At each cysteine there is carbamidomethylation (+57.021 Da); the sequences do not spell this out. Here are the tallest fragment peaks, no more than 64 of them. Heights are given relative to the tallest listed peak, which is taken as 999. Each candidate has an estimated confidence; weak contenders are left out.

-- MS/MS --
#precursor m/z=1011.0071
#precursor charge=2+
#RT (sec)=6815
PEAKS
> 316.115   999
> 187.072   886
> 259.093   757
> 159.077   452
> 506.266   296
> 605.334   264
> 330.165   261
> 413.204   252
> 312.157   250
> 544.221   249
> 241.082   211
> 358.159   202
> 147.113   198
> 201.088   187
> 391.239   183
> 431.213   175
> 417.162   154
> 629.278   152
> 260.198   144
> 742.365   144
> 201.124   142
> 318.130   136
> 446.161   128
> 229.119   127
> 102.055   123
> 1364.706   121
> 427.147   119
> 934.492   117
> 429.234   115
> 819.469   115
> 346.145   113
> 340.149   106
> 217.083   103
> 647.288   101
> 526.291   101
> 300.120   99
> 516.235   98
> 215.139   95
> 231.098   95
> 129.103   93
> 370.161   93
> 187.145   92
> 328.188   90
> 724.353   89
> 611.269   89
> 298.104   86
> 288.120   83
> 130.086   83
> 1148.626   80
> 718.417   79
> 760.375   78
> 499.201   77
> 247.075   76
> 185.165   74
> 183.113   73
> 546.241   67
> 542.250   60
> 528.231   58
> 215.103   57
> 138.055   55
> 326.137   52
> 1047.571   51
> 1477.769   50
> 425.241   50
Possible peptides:
* DAEEVISQ[+0.9840]TIDTIVDMIK [0.95]
PTMs: deamidation on Q8; Share of listed intensity explained: 79%; Bonds covered: 14 of 17; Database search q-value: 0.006; Protein: Collagen alpha-1(VI) chain (Col6a1, Q04857); Measured neutral mass: 2020.000 Da; Order not shown by the fragments: D1-A2, E4-V5, S7-Q8
Peak assignments: b3 (316.115) | b2 (187.072) | int(EE) (259.093) | a2 (159.077) | y4 (506.266) | y5 (605.334) | int(ISQ[+0.9840]) (330.165) | int(ISQ[+0.9840]-18) (312.157) | b5 (544.221) | int(EE-18) (241.082) | y1 (147.113) | int(AE) (201.088) | y3 (391.239) | int(ISQ[+0.9840]T) (431.213) | y2 (260.198) | int(IS) (201.124) | int(SQ[+0.9840]T) (318.130) | int(EV) (229.119) | immonium E (102.055) | y12 (1364.706) | b4-18 (427.147) | y8 (934.492) | int(EVIS) (429.234) | y7 (819.469) | int(VDM) (346.145) | int(SQ[+0.9840]) (217.083) | int(SQ[+0.9840]T-18) (300.120) | a5 (516.235) | int(TI) (215.139) | int(Q[+0.9840]T) (231.098) | y1-18 (129.103) | int(TI-28) (187.145) | int(IVD) (328.188) | b3-18 (298.104) | a3 (288.120) | y1-17 (130.086) | y10 (1148.626) | y6 (718.417) | int(DM) (247.075) | int(IS-18) (183.113) | int(VD) (215.103) | y9 (1047.571)

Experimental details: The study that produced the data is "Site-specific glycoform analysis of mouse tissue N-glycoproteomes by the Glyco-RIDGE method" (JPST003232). Sample: Mus musculus. Sample conditions: material: kidney. Enzymatic digestion was performed using trypsin. These spectra were measured on LTQ Orbitrap Velos.